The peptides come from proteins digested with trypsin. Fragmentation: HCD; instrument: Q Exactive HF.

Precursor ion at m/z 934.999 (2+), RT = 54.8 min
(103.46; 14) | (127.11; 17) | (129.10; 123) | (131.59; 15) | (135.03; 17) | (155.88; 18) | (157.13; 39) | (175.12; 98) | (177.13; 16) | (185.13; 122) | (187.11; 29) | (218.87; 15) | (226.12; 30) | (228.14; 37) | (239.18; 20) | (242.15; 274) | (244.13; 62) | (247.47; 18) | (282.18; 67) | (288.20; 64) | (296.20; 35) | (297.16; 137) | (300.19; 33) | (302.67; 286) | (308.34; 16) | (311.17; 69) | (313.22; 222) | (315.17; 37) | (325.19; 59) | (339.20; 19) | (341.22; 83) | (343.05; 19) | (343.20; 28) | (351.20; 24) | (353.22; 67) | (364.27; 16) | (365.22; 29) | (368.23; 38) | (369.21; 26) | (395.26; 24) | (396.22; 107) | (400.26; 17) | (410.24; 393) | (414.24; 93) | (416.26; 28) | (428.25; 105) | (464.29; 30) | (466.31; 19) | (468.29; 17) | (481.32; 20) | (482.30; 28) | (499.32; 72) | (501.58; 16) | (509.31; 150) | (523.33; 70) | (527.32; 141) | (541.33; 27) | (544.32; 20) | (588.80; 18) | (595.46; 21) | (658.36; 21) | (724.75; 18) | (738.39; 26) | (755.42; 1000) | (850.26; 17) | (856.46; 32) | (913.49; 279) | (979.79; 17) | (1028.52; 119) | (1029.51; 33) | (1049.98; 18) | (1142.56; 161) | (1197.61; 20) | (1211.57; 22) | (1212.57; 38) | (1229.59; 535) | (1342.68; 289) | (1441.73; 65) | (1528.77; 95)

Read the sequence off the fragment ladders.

Precursor record: m/z 934.999 | charge 2+ | neutral mass 1867.983 Da.

From a start of water plus a proton (19.018), the y ions read from the C-terminal end:
y1 175.12: +156.10 = R
y2 288.20: +113.08 = L/I
y3 416.26: +128.06 = Q
y ion 544.32: +128.06 = a gap that fits Q, or A + G (order open)
y ion 658.36: +114.04 = a gap consistent with N, or G + G
y ion 755.42: +97.06 = P
y ion 856.46: +101.04 = T
y ion 913.49: +57.03 = G
y ion 1028.52: +115.03 = D
y ion 1142.56: +114.04 = N
y ion 1229.59: +87.03 = S
y ion 1342.68: +113.09 = L/I
y ion 1441.73: +99.05 = V
y ion 1528.77: +87.04 = S
Interval from the last y ion to the full peptide (MH+): 340.22 = a stretch of undetermined residues

In the b series, reading runs from the N-terminus and begins at a proton (1.007):
b2 185.13: +184.12 = a gap that fits A + L/I (order open)
b3 242.15: +57.02 = G
b4 341.22: +99.07 = V
b5 428.25: +87.03 = S
b6 527.32: +99.07 = V

These steps get as far as [gap 184.12]GVSVLSNDGTP[gap 114.04][gap 128.06]QLR, leaving the gaps open. L stands for leucine or isoleucine, which have the same mass.

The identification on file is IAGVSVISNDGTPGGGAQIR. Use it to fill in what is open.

IA accounts for the 184.12 gap (calc. 184.121).
GG accounts for the 114.04 gap (calc. 114.043).
GA accounts for the 128.06 gap (calc. 128.059).
Peptide mass: 1867.975 Da (calculated).

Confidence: very high, 99%
Ions assigned:
a2: 157.13
y1: 175.12
b2: 185.13
internal VS: 187.11
internal GVS-H2O: 226.12
internal AGV: 228.14
b3: 242.15
internal GVS: 244.13
internal SVI-H2O: 282.18
y2: 288.20
internal ISN-H2O: 297.16
internal SVI: 300.19
a4: 313.22
internal ISN: 315.17
b4: 341.22
internal GVSV: 343.20
a5: 400.26
b5-H2O: 410.24
internal VISN: 414.24
y3: 416.26
b5: 428.25
a6: 499.32
b6-H2O: 509.31
b6: 527.32
y5: 544.32
y7: 658.36
y8-NH3: 738.39
y8: 755.42
y9: 856.46
y10: 913.49
y11: 1028.52
y12: 1142.56
y13-H2O: 1211.57
y13-NH3: 1212.57
y13: 1229.59
y14: 1342.68
y15: 1441.73
y16: 1528.77